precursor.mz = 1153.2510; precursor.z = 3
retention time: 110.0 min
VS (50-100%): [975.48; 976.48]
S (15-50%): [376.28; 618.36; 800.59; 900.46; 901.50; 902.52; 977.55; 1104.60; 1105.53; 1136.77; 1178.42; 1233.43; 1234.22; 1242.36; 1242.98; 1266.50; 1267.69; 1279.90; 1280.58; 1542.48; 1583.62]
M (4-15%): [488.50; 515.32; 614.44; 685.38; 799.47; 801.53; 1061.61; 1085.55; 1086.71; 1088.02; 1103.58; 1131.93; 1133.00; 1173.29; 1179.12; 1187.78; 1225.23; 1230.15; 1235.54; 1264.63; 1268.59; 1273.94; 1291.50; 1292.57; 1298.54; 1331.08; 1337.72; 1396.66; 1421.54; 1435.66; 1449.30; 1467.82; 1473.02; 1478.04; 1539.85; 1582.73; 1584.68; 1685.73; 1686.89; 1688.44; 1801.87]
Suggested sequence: [+229.1629]-VSVVANTPSGPVEAFDFDEYQ[+0.9840]PEMLEK[+229.1629], possible; alternatively [+229.1629]-VSVVAN[+0.9840]TPSGPVEAFDFDEYQPEMLEK[+229.1629], unlikely
Positional isomers that this scan does not fully resolve.
Neutral mass: 3456.731 Da
Fragment matches for the first candidate: y1 at 376.28; y3 at 618.36; y6 at 975.48; y6^2 at 488.50; y7 at 1104.60; y8 at 1267.69; y9 at 1396.66; y18^2 at 1187.78; y20^2 at 1279.90; b3 at 515.32; b4 at 614.44; b5 at 685.38; b6 at 799.47; b12 at 1337.72; b21^2 at 1242.36; b7 or b16^2 at 900.46; y6 iso1 at 976.48; y7 iso1 at 1105.53; y8 iso1 at 1268.59

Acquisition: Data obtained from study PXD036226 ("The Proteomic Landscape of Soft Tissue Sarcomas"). The sample derives from Homo sapiens. Sample conditions: material: formalin-fixed paraffin-embedded tumour tissue; clinical group: soft tissue sarcoma; mixed: 10 sarcoma patient samples plus pooled reference; fraction: high-pH fraction 04. Proteolysis was carried out with trypsin. MS2 spectra: CID, acquired on Orbitrap Fusion Lumos. Low-resolution MS/MS; allow 0.5 m/z on fragment masses.